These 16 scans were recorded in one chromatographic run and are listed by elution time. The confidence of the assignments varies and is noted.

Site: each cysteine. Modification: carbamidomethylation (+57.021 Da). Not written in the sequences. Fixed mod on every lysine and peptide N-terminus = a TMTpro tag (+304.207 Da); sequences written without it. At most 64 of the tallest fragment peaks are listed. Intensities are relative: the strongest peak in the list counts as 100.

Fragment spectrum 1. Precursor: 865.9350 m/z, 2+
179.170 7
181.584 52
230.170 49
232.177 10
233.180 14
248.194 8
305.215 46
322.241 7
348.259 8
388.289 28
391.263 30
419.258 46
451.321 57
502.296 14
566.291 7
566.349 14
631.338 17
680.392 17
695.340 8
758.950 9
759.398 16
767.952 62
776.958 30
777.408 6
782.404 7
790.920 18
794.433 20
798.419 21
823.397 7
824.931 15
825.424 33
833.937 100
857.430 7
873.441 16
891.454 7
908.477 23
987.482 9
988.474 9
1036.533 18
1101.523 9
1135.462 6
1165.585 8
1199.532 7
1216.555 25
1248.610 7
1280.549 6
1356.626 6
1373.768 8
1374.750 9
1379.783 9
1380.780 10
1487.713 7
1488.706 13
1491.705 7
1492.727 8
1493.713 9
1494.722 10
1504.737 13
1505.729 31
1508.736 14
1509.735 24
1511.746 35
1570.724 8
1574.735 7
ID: NM[Oxidation]EQNNNDK
Estimated probability: 99%
Modified residues: oxidation on M2
Elemental formula: C57[13C]14H117N17[15N]4O26S
Share of listed intensity explained: 46%
Backbone bonds with an ion: 8 of 8
Source protein: CCR4-NOT transcription complex subunit 4, putative (PF3D7_1235300, Q8I569)
Observed mass: 1729.855 Da
Interpreted peaks: precursor-CH4SO^2 = 833.937, y1 = 451.321, cleaved tag = 305.215, b1 = 419.258, a1 = 391.263, b8-CH4SO = 1216.555, y5 = 908.477, y4 = 794.433, y6 = 1036.533, y3 = 680.392, b3-CH4SO = 631.338, b4-CH4SO = 759.398, b5-CH4SO = 873.441, y2 = 566.349, b2-CH4SO = 502.296, b6-CH4SO = 987.482, b7-CH4SO = 1101.523, b3 = 695.340, y7 = 1165.585, precursor-NH3^2 = 857.430, b2 = 566.291, y8-CH4SO = 1248.610, b4 = 823.397, y5-NH3 = 891.454, b8 = 1280.549, y4-NH3 = 777.408

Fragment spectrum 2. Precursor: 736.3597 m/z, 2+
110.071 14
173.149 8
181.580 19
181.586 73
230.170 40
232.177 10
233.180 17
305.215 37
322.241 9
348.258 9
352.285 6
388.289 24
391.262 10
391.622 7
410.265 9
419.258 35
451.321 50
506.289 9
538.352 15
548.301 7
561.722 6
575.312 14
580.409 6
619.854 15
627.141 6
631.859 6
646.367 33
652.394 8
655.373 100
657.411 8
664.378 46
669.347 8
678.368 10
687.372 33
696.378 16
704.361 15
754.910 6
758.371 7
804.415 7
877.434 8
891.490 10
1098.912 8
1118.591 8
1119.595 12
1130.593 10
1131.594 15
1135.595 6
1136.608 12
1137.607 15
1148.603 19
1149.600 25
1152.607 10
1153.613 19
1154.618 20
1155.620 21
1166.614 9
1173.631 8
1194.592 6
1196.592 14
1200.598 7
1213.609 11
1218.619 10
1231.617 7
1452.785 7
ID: NSS[Phospho]M[Oxidation]NSK
Estimated probability: 95%
Modified residues: phosphorylation on S3 and oxidation on M4
Elemental formula: C44[13C]14H101N12[15N]4O23PS
Share of listed intensity explained: 21%
Backbone bonds with an ion: 5 of 6
Source protein: Chloroquine resistance marker protein (PF3D7_1343800, C0H5G6)
Observed mass: 1470.705 Da
Interpreted peaks: y1 = 451.321, cleaved tag = 305.215, b1 = 419.258, precursor-H3PO4^2 = 687.372, y2 = 538.352, precursor-CH4SO^2 = 704.361, b3-H3PO4 = 575.312, a1 = 391.262, b2 = 506.289, y3 = 652.394

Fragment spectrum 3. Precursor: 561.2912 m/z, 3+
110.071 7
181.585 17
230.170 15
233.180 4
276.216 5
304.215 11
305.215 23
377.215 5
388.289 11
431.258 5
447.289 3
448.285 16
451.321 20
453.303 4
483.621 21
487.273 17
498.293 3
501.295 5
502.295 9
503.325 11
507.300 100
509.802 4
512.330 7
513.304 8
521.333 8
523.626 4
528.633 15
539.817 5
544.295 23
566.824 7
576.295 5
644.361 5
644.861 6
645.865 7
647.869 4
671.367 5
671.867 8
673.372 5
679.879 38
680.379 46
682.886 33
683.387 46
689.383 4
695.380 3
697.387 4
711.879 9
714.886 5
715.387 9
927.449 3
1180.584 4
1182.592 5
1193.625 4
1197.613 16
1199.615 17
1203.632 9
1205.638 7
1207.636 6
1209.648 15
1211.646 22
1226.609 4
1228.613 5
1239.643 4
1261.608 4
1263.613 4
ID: M[Oxidation]NIS[Phospho]NDRK
Estimated probability: 90%
Modified residues: oxidation on M1 and phosphorylation on S4
Elemental formula: C54[13C]14H119N16[15N]4O24PS
Share of listed intensity explained: 12%
Backbone bonds with an ion: 2 of 7
Source protein: Zinc finger protein, putative (PF3D7_1344300, C0H5H1)
Observed mass: 1680.852 Da
Interpreted peaks: cleaved tag = 305.215, y1 = 451.321, precursor-H3PO4^3 = 528.633, y2^2 = 304.215, b2-CH4SO = 502.295, y7-H3PO4^2 = 566.824, y6-H3PO4^2 = 509.802

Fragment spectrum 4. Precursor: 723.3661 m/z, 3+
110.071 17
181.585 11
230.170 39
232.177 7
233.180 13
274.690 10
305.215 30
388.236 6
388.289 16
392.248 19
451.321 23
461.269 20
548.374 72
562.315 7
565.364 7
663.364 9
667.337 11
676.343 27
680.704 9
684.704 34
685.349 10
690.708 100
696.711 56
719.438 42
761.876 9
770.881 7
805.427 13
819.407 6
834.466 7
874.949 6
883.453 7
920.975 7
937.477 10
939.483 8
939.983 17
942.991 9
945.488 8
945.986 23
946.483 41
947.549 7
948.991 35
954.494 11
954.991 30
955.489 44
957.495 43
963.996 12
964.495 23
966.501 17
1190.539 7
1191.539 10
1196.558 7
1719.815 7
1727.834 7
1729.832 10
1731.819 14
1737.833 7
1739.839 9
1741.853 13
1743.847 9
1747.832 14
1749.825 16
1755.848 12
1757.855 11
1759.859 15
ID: SS[Phospho]TGSSSSRLDGNPK
Estimated probability: 85%
Other candidates: something else (confidence 15%)
Modified residues: phosphorylation on S2
Elemental formula: C73[13C]14H149N22[15N]4O35P
Share of listed intensity explained: 33%
Backbone bonds with an ion: 7 of 14
Source protein: Prodrug activation and resistance esterase (PF3D7_0709700, Q8IBZ2)
Observed mass: 2167.076 Da
Interpreted peaks: precursor-H3PO4^3 = 690.708, y2 = 548.374, y4 = 719.438, cleaved tag = 305.215, b11-H3PO4^2 = 676.343, y1 = 451.321, b2-H3PO4 = 461.269, b1 = 392.248, y13^2 = 805.427, y2^2 = 274.690, b13-H3PO4^2 = 761.876, y5 = 834.466, b3-H3PO4 = 562.315, y6 = 947.549

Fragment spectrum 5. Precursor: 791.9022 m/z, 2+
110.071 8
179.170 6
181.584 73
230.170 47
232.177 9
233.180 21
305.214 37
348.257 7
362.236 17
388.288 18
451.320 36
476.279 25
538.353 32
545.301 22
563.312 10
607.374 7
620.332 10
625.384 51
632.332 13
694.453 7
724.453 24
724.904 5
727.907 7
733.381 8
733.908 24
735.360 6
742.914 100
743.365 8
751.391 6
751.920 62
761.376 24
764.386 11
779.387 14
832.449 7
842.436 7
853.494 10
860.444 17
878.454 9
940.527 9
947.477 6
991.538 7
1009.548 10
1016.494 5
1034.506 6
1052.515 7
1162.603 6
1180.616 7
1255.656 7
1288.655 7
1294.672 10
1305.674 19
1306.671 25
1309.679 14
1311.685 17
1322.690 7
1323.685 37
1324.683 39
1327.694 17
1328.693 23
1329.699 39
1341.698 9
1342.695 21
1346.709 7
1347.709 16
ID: GNS[Phospho]SEVSSK
Estimated probability: 65%
Other candidates: GNSS[Phospho]EVSSK (confidence 35%)
Source protein: Putative E3 ubiquitin-protein ligase protein PFF1365c (PFF1365c, C6KTB7)
Observed mass: 1581.790 Da
Interpreted peaks (top candidate): precursor-H3PO4^2 = 742.914, y3 = 625.384, cleaved tag = 305.214, y1 = 451.320, y2 = 538.353, b2 = 476.279, y4 = 724.453, b5-H3PO4 = 761.376, b3-H3PO4 = 545.301, b1 = 362.236, b6-H3PO4 = 860.444, b4-H3PO4 = 632.332, y7-H3PO4 = 1009.548, y5 = 853.494, y6 = 940.527, y3-H2O = 607.374, b7-H3PO4 = 947.477, b8-H3PO4 = 1034.506

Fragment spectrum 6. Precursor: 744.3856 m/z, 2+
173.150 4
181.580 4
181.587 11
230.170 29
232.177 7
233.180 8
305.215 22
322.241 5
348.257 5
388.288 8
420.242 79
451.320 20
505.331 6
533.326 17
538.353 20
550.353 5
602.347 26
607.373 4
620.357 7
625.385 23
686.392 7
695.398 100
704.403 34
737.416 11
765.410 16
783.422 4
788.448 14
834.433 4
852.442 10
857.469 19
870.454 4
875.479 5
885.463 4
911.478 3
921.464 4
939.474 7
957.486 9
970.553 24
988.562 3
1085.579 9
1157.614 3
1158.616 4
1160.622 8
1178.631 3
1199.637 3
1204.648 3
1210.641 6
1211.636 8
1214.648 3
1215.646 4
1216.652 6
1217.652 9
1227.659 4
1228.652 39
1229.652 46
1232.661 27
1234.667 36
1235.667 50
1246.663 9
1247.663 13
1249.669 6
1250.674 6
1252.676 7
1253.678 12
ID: DIS[Phospho]YSSK
Estimated probability: 98%
Modified residues: phosphorylation on S3
Elemental formula: C50[13C]14H105N10[15N]4O23P
Share of listed intensity explained: 45%
Backbone bonds with an ion: 6 of 6
Source protein: Major facilitator superfamily domain-containing protein, putative (PF3D7_0916000, Q8I2Z2)
Observed mass: 1486.757 Da
Interpreted peaks: precursor-H3PO4^2 = 695.398, b1 = 420.242, b3-H3PO4 = 602.347, y6-H3PO4 = 970.553, y3 = 625.385, cleaved tag = 305.215, y2 = 538.353, y1 = 451.320, y5-H3PO4 = 857.469, b2 = 533.326, b4-H3PO4 = 765.410, y4 = 788.448, b5-H3PO4 = 852.442, b6-H3PO4 = 939.474, a2 = 505.331, y3-H2O = 607.373

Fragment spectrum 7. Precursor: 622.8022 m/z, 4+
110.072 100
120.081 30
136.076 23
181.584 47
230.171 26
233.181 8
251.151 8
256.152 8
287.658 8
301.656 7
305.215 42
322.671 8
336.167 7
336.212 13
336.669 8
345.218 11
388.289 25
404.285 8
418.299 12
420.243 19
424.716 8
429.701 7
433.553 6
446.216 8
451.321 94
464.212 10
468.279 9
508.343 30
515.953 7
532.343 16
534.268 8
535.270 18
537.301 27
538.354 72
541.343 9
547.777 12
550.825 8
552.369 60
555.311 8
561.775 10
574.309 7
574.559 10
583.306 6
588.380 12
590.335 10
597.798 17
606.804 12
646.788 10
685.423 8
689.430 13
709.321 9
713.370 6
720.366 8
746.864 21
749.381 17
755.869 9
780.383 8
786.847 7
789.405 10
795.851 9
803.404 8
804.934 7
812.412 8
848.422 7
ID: DYHQHHLGTS[Phospho]NEFSK
Estimated probability: 65%
Other candidates: DYHQHHLGT[Phospho]SNEFSK (confidence 35%)
Source protein: Uncharacterized protein (PF3D7_0714200, Q8IBV5)
Observed mass: 2487.180 Da
Interpreted peaks (top candidate): H immonium = 110.072, y1 = 451.321, y2 = 538.354, cleaved tag = 305.215, F immonium = 120.081, Y immonium = 136.076, b1 = 420.243, b6^2 = 561.775, y3 = 685.423, a2 = 555.311, b4^2 = 424.716, b3 = 720.366, b4 = 848.422, b2 = 583.306

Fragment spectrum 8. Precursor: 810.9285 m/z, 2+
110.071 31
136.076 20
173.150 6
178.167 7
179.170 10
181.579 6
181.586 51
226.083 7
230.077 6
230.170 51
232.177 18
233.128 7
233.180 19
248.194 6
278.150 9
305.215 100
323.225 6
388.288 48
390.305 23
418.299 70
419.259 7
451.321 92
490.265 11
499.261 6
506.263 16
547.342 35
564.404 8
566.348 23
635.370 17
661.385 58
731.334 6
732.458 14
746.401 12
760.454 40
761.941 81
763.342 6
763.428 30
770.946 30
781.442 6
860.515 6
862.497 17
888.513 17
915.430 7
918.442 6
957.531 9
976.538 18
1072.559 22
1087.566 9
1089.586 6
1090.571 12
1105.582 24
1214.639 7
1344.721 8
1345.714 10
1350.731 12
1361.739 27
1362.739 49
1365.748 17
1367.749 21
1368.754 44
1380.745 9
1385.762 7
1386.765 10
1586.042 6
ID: IENVQS[Phospho]DK
Estimated probability: 99%
Modified residues: phosphorylation on S6
Elemental formula: C54[13C]14H116N13[15N]4O25P
Share of listed intensity explained: 51%
Backbone bonds with an ion: 7 of 7
Source protein: Erythrocyte membrane protein pfemp3 (PF3D7_1133200, Q8II32)
Observed mass: 1619.842 Da
Interpreted peaks: cleaved tag = 305.215, y1 = 451.321, precursor-H3PO4^2 = 761.941, b1 = 418.299, b3 = 661.385, b4 = 760.454, b2 = 547.342, y4-H3PO4 = 763.428, y7-H3PO4 = 1105.582, y2 = 566.348, a1 = 390.305, b7-H3PO4 = 1072.559, y6-H3PO4 = 976.538, y3-H3PO4 = 635.370, b5 = 888.513, y5-H3PO4 = 862.497, a4 = 732.458, b6-H3PO4 = 957.531, a5 = 860.515

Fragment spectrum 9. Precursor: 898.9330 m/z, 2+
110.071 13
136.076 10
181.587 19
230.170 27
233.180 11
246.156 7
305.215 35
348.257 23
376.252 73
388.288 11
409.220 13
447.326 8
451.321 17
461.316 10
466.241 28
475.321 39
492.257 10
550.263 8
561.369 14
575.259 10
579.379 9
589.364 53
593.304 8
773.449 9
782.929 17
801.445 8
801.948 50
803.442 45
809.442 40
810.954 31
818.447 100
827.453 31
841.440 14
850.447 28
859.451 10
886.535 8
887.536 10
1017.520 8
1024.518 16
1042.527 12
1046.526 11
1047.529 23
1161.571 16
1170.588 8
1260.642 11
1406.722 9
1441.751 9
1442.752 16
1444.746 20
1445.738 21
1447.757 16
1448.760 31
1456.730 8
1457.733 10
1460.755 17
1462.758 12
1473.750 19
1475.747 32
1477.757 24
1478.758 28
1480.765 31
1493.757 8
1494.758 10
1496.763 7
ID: AVNPSIS[Phospho]STM[Oxidation]YRA
Estimated probability: 45%
Other candidates: AVNPSISS[Phospho]TM[Oxidation]YRA (confidence 40%); AVNPSISST[Phospho]M[Oxidation]YRA (confidence 10%)
Source protein: Early transcribed membrane protein 2 (PF3D7_0202500, O96128)
Observed mass: 1795.851 Da
Interpreted peaks (top candidate): b1 = 376.252, b3 = 589.364, b2 = 475.321, cleaved tag = 305.215, a1 = 348.257, a3 = 561.369, y3 = 409.220, y4-CH4SO = 492.257, Y immonium = 136.076, b6 13C = 887.536, b5 = 773.449, y5-CH4SO = 593.304, b6 = 886.535, a2 = 447.326, y2 = 246.156

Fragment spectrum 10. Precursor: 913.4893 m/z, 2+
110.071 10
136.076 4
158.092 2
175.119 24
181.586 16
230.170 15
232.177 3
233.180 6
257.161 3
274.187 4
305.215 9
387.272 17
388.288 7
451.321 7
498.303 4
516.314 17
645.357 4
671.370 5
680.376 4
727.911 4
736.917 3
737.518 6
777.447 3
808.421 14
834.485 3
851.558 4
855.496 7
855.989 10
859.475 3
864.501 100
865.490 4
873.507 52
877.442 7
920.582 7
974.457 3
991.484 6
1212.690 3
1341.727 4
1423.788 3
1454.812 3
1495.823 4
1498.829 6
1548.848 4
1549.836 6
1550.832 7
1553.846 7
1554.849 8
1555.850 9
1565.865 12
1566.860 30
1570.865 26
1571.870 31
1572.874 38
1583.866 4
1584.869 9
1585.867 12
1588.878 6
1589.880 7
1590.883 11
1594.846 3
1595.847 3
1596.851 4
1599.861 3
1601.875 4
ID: KNS[Phospho]YEELVR
Estimated probability: 99%
Modified residues: phosphorylation on S3
Elemental formula: C65[13C]14H131N16[15N]4O26P
Share of listed intensity explained: 39%
Backbone bonds with an ion: 8 of 8
Source protein: histone acetyltransferase (PF3D7_0416400, C0H4A7)
Observed mass: 1824.964 Da
Interpreted peaks: precursor-H3PO4^2 = 864.501, y1 = 175.119, y4 = 516.314, y3 = 387.272, y6 = 808.421, cleaved tag = 305.215, b3-H3PO4 = 920.582, y7-H3PO4 = 877.442, y8-H3PO4 = 991.484, b1 = 737.518, b6-H3PO4^2 = 671.370, y5 = 645.357, y2 = 274.187, b6-H3PO4 = 1341.727, y4-H2O = 498.303, Y immonium = 136.076, b2 = 851.558, b7-H3PO4^2 = 727.911, b5-H3PO4 = 1212.690, b7-H3PO4 = 1454.812, b8-H3PO4^2 = 777.447, y2-NH3 = 257.161, y1-NH3 = 158.092

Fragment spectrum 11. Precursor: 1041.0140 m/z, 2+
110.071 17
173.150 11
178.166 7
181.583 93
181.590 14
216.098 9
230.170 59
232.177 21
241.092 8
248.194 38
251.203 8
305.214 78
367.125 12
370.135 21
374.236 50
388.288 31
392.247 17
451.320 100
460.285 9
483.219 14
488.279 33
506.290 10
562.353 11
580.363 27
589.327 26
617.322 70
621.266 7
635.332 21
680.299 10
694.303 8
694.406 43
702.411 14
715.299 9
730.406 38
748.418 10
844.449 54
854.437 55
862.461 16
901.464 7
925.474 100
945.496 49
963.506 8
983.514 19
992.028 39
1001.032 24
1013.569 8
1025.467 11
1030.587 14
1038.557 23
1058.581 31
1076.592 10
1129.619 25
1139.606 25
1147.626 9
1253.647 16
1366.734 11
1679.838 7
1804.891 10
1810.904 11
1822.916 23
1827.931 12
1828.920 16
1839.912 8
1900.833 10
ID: S[Phospho]NELNTIACNEK
Estimated probability: 99%
Modified residues: phosphorylation on S1
Elemental formula: C71[13C]14H144N19[15N]4O32PS
Share of listed intensity explained: 53%
Backbone bonds with an ion: 9 of 11
Source protein: Uncharacterized protein (PF3D7_1451200, Q8IKW4)
Observed mass: 2080.013 Da
Interpreted peaks: y5 = 925.474, y1 = 451.320, cleaved tag = 305.214, b3-H3PO4 = 617.322, y4 = 854.437, b5-H3PO4 = 844.449, b6-H3PO4 = 945.496, y3 = 694.406, precursor-H3PO4^2 = 992.028, b4-H3PO4 = 730.406, b2-H3PO4 = 488.279, b7-H3PO4 = 1058.581, y2 = 580.363, y7 = 1139.606, b8-H3PO4 = 1129.619, y6 = 1038.557, y8 = 1253.647, y9 = 1366.734, b6-H2O = 1025.467, y2-H2O = 562.353, int(NT) = 216.098, b3 = 715.299

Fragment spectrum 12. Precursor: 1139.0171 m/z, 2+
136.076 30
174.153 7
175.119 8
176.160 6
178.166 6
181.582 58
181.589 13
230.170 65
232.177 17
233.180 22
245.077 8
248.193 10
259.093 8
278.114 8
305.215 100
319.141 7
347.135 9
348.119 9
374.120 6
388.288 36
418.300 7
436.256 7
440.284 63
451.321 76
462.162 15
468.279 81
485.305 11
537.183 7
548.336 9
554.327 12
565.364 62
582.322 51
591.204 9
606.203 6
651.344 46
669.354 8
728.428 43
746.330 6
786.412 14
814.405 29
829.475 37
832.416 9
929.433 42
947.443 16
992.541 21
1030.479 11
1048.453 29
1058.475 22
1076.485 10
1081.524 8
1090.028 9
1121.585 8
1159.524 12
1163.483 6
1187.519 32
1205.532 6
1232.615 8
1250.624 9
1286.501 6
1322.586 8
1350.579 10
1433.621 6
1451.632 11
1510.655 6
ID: YNS[Phospho]YDEEYTYNK
Estimated probability: 99%
Modified residues: phosphorylation on S3
Elemental formula: C87[13C]14H144N17[15N]4O36P
Share of listed intensity explained: 63%
Backbone bonds with an ion: 9 of 11
Source protein: Phosphoglycerate mutase, putative (PF3D7_0310300, C0H469)
Observed mass: 2276.020 Da
Interpreted peaks: cleaved tag = 305.215, b1 = 468.279, y1 = 451.321, a1 = 440.284, y2 = 565.364, b2 = 582.322, b3-H3PO4 = 651.344, y3 = 728.428, b5-H3PO4 = 929.433, y4 = 829.475, b7-H3PO4 = 1187.519, Y immonium = 136.076, b4-H3PO4 = 814.405, b6-H3PO4 = 1058.475, y5 = 992.541, a2 = 554.327, b9-H3PO4 = 1451.632, b8-H3PO4 = 1350.579, y7 = 1250.624, y2-NH3 = 548.336, precursor-H3PO4^2 = 1090.028, y7-H2O = 1232.615, y6 = 1121.585, int(YN) = 278.114, int(DE) = 245.077, int(EE) = 259.093, int(YDEE) = 537.183, int(DEE) = 374.120

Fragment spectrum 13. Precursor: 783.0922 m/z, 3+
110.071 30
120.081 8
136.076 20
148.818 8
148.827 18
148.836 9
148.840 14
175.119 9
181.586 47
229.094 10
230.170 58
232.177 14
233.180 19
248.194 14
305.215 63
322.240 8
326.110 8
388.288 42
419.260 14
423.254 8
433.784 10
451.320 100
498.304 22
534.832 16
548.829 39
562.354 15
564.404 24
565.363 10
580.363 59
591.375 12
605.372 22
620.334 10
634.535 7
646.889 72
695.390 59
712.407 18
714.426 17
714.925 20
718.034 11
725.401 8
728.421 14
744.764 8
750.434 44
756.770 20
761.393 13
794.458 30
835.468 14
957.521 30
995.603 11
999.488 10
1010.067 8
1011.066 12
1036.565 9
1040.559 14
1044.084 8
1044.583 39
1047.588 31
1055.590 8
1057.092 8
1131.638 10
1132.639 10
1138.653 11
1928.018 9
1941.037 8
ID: KEETLT[Phospho]YVDEK
Estimated probability: 99%
Modified residues: phosphorylation on T6
Elemental formula: C83[13C]21H171N16[15N]6O35P
Share of listed intensity explained: 47%
Backbone bonds with an ion: 9 of 10
Source protein: Protein PFC0760c (PFC0760c, O77384)
Observed mass: 2346.255 Da
Interpreted peaks: y1 = 451.320, b6-H3PO4^2 = 646.889, cleaved tag = 305.215, y3 = 695.390, y2 = 580.363, precursor-H3PO4^3 = 750.434, b4^2 = 548.829, y5 = 957.521, y4 = 794.458, b5^2 = 605.372, b3^2 = 498.304, Y immonium = 136.076, y2-H2O = 562.354, y6-H3PO4 = 1040.559, b9-H3PO4^2 = 835.468, b7-H3PO4^2 = 728.421, b3 = 995.603, b2^2 = 433.784

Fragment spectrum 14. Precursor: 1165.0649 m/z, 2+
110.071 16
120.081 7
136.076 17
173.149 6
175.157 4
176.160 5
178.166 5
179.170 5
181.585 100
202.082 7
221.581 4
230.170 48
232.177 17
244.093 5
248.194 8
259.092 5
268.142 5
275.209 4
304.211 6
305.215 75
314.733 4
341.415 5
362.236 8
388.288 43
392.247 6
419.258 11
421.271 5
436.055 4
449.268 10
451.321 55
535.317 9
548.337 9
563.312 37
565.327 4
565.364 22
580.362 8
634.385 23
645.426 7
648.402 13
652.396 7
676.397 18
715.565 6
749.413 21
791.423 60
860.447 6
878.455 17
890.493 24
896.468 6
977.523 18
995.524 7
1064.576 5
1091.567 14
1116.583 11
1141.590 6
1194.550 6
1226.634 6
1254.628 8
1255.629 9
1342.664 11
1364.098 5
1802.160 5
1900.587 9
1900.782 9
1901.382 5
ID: GSNIDVSNYVEDS[Phospho]NK
Estimated probability: 90%
Other candidates: GSNIDVSNY[Phospho]VEDSNK (confidence 5%)
Modified residues: phosphorylation on S13
Elemental formula: C83[13C]14H156N21[15N]4O38P
Share of listed intensity explained: 52%
Backbone bonds with an ion: 11 of 14
Source protein: Uncharacterized protein (PF3D7_0703900, A0A143ZY62)
Observed mass: 2328.115 Da
Interpreted peaks (top candidate): cleaved tag = 305.215, b5 = 791.423, y1 = 451.321, b3 = 563.312, b6 = 890.493, y3-H3PO4 = 634.385, y2 = 565.364, y4-H3PO4 = 749.413, b7 = 977.523, b4 = 676.397, Y immonium = 136.076, y5-H3PO4 = 878.455, b8 = 1091.567, a4 = 648.402, b2 = 449.268, a3 = 535.317, b9 13C = 1255.629, y2-NH3 = 548.337, b9 = 1254.628, b1 = 362.236, int(SN) = 202.082, a9 = 1226.634, a2 = 421.271

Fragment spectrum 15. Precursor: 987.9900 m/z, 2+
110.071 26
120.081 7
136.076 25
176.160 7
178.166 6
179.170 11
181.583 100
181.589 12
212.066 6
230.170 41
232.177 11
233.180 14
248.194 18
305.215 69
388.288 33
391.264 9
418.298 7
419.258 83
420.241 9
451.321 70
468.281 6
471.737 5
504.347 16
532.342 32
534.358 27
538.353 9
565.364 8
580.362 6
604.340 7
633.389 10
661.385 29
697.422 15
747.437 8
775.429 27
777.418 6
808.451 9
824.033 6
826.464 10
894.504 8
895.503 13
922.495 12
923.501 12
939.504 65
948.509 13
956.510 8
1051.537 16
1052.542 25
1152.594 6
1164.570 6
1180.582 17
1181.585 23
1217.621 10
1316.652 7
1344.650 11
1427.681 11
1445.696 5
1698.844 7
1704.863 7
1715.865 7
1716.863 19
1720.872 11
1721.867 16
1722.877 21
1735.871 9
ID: NIENFEEYT[Phospho]K
Estimated probability: 99%
Modified residues: phosphorylation on T9
Elemental formula: C73[13C]14H134N15[15N]4O30P
Share of listed intensity explained: 46%
Backbone bonds with an ion: 8 of 9
Source protein: phosphoinositide 5-phosphatase (PF3D7_0705500, Q8IC15)
Observed mass: 1973.965 Da
Interpreted peaks: b1 = 419.258, y1 = 451.321, cleaved tag = 305.215, b2 = 532.342, b3 = 661.385, b4 = 775.429, y2-H3PO4 = 534.358, Y immonium = 136.076, b7 13C = 1181.585, b7 = 1180.582, a2 = 504.347, b6 = 1051.537, y3-H3PO4 = 697.422, b5 13C = 923.501, b5 = 922.495, y4-H3PO4 = 826.464, a3 = 633.389, a1 = 391.264, a4 = 747.437, a5 = 894.504, F immonium = 120.081, a7 = 1152.594

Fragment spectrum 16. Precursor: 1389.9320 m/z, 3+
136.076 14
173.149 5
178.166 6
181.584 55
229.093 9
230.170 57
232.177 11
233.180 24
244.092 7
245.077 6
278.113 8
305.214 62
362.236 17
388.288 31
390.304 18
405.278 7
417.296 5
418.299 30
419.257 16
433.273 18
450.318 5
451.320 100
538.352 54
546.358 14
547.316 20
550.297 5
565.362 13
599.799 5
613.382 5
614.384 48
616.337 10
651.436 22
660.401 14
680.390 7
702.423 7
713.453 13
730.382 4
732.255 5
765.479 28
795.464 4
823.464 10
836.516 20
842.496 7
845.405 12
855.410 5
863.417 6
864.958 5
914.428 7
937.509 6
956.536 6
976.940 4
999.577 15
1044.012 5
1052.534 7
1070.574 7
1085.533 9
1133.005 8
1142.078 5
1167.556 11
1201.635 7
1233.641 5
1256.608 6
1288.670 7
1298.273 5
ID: GANSNDS[Phospho]QRNYNFS[Phospho]EM[Oxidation]NNINESSDYANLSK
Estimated probability: 30%
Other candidates: GANS[Phospho]NDSQRNYNFS[Phospho]EM[Oxidation]NNINESSDYANLSK (confidence 15%); GANSNDS[Phospho]QRNY[Phospho]NFSEM[Oxidation]NNINESSDYANLSK (confidence 10%); GANS[Phospho]NDS[Phospho]QRNYNFSEM[Oxidation]NNINESSDYANLSK (confidence 10%); something else (confidence 35%)
Observed mass: 4166.774 Da
Interpreted peaks (top candidate): y1 = 451.320, cleaved tag = 305.214, y2 = 538.352, y4 = 765.479, y3 = 651.436, b3 = 547.316, y5 = 836.516, b2 = 433.273, b1 = 362.236, y6 = 999.577, Y immonium = 136.076, b6-H2O = 845.405, b4-H2O = 616.337, y9 = 1288.670, y8 = 1201.635, a2 = 405.278, b6 = 863.417, b5-H2O = 730.382

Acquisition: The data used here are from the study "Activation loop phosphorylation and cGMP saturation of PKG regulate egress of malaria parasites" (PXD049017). This sample is of Plasmodium falciparum 3D7 origin. The study examines how stimulation loop phosphorylation (T695) and cGMP binding regulate the Plasmodium falciparum cGMP-dependent protein kinase PKG during egress. Schizonts from a PKG-GFP control line and rapamycin-treated T695A and T695E mutant lines were synchronised with compound 2, released for 15 minutes, and profiled by TMTpro 18-plex phosphoproteomics. All conditions are mixed in each run. Saponin-lysed schizonts, urea extraction, LysC/trypsin digestion, TMTpro 18-plex labelling, SMOAC (TiO2 and Fe-NTA) phosphopeptide enrichment, high-pH reversed-phase fractionation; nanoLC on 50 cm EASY-Spray column, Orbitrap DDA with HCD MS2 and SPS MS3. Sample details: strain: 3D7; material: schizonts; treatment: compound 2 for 2 h then washout for 15 min; extract: phosphopeptides (SMOAC TiO2 and Fe-NTA), high pH reversed-phase fraction; tmt mix: PKG-GFP control, pkg T695A and pkg T695E lines (rapamycin treated), 3 biological x 2 technical replicates; fraction: 4. The peptides come from proteins digested with trypsin. Instrument used: Orbitrap Eclipse. Fragmentation used: HCD.